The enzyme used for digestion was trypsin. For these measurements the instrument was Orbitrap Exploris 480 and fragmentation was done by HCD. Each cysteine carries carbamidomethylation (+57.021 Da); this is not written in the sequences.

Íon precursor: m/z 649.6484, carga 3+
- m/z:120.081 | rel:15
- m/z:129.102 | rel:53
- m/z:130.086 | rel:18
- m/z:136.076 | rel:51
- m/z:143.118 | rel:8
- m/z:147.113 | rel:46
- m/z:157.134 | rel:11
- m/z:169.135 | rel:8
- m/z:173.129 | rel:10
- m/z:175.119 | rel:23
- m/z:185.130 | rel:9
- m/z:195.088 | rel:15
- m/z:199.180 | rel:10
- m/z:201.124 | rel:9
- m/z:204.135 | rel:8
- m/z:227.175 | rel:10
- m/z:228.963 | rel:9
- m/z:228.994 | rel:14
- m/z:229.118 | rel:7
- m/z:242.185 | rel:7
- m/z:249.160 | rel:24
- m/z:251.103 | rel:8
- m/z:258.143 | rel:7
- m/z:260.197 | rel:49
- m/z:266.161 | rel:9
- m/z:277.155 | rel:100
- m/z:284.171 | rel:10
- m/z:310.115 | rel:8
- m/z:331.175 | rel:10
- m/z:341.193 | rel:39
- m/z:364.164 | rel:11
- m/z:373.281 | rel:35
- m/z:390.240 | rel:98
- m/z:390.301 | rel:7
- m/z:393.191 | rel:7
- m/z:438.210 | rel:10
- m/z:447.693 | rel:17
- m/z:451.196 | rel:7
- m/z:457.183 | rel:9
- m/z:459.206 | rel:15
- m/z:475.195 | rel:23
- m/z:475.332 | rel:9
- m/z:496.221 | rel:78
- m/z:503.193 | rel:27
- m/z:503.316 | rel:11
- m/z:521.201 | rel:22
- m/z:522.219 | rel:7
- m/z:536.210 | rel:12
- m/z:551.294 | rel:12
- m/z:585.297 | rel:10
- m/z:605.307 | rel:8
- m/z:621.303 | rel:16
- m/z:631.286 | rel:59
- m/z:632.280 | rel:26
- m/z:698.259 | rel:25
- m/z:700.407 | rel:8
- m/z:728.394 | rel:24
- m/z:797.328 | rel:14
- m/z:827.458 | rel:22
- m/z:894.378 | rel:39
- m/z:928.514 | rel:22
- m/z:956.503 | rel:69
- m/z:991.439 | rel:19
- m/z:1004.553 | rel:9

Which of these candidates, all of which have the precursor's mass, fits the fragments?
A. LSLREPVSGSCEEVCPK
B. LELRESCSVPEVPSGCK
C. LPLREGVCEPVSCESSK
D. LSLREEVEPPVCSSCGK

LSLREEVEPPVCSSCGK, labeled D.

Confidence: 99%
Peak identities:
129.102  y1-H2O
130.086  y1-NH3
147.113  y1
173.129  a2
201.124  b2
204.135  y2
364.164  y3
447.693  y8²⁺
451.196  y4
496.221  y9²⁺
521.201  y5-NH3
698.259  y6
728.394  b6
797.328  y7
827.458  b7
894.378  y8
928.514  a8
956.503  b8
991.439  y9